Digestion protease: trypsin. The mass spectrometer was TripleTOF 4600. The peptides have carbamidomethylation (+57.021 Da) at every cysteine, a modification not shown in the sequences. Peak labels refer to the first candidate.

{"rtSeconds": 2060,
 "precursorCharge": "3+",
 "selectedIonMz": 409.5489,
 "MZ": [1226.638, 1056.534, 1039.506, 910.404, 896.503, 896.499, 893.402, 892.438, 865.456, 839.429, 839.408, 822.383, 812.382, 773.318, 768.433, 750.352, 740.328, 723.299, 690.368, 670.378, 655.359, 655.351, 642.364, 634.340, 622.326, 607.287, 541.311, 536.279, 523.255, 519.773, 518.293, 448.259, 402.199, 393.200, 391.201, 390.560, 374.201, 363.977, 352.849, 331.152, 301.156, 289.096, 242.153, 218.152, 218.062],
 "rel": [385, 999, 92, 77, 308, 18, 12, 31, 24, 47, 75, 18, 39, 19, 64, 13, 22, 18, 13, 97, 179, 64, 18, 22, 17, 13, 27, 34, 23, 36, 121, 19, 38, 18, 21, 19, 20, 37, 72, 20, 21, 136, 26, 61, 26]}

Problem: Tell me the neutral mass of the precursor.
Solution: 1225.625 Da [(m/z − 1.00728) × 3].

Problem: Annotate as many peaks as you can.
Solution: y2+ at 218.152 | int(CGA) at 289.096 | y10+++ at 352.849 | y5+ at 518.293 | y6+ at 655.351 | y7+ at 768.433 | b9-NH3+ at 893.402 | y9+ at 896.499 | b9+ at 910.404 | y10-NH3+ at 1039.506 | y10+ at 1056.534 | p+ at 1226.638

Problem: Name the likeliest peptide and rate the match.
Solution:
1. GLCGAIHSNVAK - very high, 99%